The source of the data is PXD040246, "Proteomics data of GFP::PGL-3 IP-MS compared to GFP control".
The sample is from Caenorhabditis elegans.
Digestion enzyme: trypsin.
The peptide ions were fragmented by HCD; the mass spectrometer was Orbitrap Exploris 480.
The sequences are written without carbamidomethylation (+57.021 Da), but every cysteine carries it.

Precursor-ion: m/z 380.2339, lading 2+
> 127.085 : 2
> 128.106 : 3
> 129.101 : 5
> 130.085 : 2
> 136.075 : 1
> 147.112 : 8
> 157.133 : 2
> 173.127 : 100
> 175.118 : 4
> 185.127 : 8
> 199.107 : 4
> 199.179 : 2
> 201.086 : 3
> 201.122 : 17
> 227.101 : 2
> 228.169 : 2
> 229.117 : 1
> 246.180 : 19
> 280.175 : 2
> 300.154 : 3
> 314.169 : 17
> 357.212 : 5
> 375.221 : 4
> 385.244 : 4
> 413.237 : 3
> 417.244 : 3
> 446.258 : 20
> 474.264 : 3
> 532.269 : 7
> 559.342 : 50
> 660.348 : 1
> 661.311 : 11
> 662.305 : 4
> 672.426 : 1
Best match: SLLADIK
Probability correct: 30%
Lower-ranked matches: SLLADLK (30%); SIIADLK (30%)
Precursor neutral mass: 758.453 Da
Labelled peaks under the best match: 129.101 (y1-H2O) | 130.085 (y1-NH3) | 147.112 (y1) | 157.133 (LA-CO internal) | 173.127 (a2) | 185.127 (LA internal) | 201.122 (b2) | 229.117 (DI internal) | 280.175 (y5++) | 300.154 (LAD internal) | 357.212 (y3-H2O) | 375.221 (y3) | 385.244 (b4) | 413.237 (LLAD internal) | 446.258 (y4) | 559.342 (y5) | 672.426 (y6)